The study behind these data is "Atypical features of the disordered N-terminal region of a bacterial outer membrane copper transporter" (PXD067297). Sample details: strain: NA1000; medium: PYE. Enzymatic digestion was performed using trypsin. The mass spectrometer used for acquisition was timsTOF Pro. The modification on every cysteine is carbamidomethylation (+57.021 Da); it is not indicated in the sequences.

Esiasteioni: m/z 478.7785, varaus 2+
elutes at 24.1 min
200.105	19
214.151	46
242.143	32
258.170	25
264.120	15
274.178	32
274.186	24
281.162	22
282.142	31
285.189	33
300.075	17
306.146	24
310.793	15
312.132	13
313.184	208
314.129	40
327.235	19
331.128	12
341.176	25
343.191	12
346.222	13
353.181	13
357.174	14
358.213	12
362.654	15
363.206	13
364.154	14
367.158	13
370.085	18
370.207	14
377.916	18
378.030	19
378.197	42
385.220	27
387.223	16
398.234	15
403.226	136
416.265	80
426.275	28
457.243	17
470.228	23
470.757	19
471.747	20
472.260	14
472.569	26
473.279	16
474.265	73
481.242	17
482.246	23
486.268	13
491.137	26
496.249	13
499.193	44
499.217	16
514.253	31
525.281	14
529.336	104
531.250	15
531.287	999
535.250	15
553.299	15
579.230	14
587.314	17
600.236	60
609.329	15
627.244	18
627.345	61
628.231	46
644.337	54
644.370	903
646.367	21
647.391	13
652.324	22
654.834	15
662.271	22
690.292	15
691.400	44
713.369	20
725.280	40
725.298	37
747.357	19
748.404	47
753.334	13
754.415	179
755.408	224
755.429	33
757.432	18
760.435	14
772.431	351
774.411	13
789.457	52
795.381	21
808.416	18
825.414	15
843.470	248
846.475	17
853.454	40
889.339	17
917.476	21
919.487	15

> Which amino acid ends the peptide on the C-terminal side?
R (arginine).

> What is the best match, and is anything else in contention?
{"LAQLGAEVR": "almost certain"}

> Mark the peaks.
531.287 y5, 644.370 y6, 772.431 y7, 843.470 y8, 755.408 y7-NH3, 313.184 b3, 754.415 y7-H2O, 403.226 y3, 474.265 y4, 627.345 y6-NH3, 285.189 a3, 514.253 y5-NH3, 426.275 b4, 385.220 y3-H2O, 274.186 y2, 457.243 y4-NH3, 357.174 internal GAEV, 370.207 internal AQLG

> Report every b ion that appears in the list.
b3 and b4.

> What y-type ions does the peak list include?
y2, y3, y4, y5, y6, y7 and y8.

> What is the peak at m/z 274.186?
m/z 274.186 is y2: the last 2 residues (VR), charge 1+.

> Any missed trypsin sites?
There are none.